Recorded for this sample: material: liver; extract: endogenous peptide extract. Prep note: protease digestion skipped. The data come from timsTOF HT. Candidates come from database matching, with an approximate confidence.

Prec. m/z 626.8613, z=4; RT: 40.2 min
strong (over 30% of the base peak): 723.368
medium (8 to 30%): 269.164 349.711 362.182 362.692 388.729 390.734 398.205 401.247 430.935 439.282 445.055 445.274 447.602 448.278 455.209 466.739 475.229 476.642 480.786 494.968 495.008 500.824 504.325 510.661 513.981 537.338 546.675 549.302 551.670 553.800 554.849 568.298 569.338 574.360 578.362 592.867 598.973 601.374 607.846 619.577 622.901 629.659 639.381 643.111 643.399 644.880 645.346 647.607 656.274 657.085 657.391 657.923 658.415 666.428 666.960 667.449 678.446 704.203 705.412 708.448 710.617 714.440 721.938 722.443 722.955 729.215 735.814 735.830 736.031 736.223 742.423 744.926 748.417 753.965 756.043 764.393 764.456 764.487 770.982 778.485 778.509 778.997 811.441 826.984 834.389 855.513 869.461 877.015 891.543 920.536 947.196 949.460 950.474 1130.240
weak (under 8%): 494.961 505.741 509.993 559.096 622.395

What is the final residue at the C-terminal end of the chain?
Histidine (H)

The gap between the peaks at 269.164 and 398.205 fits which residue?
The residue mass of glutamate (E) is 129.043, which matches the gap of 129.041.

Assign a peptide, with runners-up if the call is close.
SRQYKLLIKALQLPEPDLEIH (near certain)

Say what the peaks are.
269.16 = y2 | 398.21 = y3 | 723.37 = y6 | 362.18 = y6²⁺ | 949.46 = y8 | 475.23 = y8²⁺ | 657.39 = y17³⁺ | 388.73 = b6²⁺ | 445.27 = b7²⁺ | 601.37 = b10²⁺ | 401.25 = b10³⁺ | 657.92 = b11²⁺ | 721.94 = b12²⁺ | 778.49 = b13²⁺ | 551.67 = b14³⁺ | 891.54 = b15²⁺ | 834.39 = y7-H2O | 645.35 = b5-H2O | 592.87 = b10-NH3²⁺ | 455.21 = int. EPDL | 568.30 = int. PDLEI

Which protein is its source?
Transmembrane protein 126A (Tmem126a, Q9D8Y1), residues 176 to 196.

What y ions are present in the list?
y2, y3, y6, y8 and y17.